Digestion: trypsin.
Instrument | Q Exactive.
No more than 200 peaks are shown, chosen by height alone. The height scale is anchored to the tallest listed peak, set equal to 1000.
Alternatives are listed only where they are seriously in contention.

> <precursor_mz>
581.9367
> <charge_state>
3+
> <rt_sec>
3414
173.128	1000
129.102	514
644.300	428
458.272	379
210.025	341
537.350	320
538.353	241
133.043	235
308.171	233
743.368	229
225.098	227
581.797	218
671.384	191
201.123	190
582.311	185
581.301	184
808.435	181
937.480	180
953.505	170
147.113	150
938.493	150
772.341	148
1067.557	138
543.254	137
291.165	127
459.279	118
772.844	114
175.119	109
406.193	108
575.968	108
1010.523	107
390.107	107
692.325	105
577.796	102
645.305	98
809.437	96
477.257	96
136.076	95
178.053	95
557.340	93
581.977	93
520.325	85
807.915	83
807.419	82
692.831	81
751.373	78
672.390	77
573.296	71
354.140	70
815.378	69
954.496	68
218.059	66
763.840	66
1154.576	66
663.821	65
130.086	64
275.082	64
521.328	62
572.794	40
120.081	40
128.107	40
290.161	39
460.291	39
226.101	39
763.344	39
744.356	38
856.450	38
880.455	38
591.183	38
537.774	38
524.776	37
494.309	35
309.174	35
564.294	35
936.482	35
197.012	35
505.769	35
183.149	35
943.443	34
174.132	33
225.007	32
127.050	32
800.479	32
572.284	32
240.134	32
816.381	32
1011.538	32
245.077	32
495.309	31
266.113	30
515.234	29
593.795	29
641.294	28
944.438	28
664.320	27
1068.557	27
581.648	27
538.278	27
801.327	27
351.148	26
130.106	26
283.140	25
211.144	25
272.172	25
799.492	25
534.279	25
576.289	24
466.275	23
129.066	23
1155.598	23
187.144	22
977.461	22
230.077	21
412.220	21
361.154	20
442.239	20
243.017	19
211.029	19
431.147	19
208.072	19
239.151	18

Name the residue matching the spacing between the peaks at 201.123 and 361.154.
The residue mass of cysteine (C) with carbamidomethylation is 160.031, which matches the gap of 160.031.

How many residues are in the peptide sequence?
It contains 18 residues.

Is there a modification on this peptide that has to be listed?
Reportable modification: yes; carbamidomethylation on C3.

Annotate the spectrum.
147.113: y1, 291.165: y3, 406.193: y4, 543.254: y5, 644.300: y6, 743.368: y7, 856.450: y8, 953.505: y9, 477.257: y9++, 1010.523: y10, 505.769: y10++, 1067.557: y11, 534.279: y11++, 1154.576: y12, 577.796: y12++, 663.821: y14++, 692.325: y15++, 772.341: y16++, 515.234: y16+++, 201.123: b2, 361.154: b3, 129.102: y1-H2O, 130.086: y1-NH3, 936.482: y9-NH3, 763.344: y16-H2O++, 763.840: y16-NH3++, 173.128: a2, 183.149: PL-CO internal, 211.144: PL internal, 218.059: C(+57.02)G internal, 230.077: GGD internal, 275.082: C(+57.02)GG internal, 354.140: THD internal, 390.107: C(+57.02)GGD internal, 133.043: imm. C(cam), 130.106: y1-H2O M+1, 174.132: a2 M+1, 645.305: y6 M+1, 664.320: y14++ M+1, 692.831: y15++ M+1, 772.844: y16++ M+1, 1068.557: y11 M+1

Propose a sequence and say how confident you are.
SIC(+57.02)GGDSGGPLVTHDGSK - 0.99
Probable co-eluting peptide: KLEEDEAQKNVPVSR (3+), giving 175.119: y1, 458.272: y4, 557.340: y5, 671.384: y6, 815.378: b7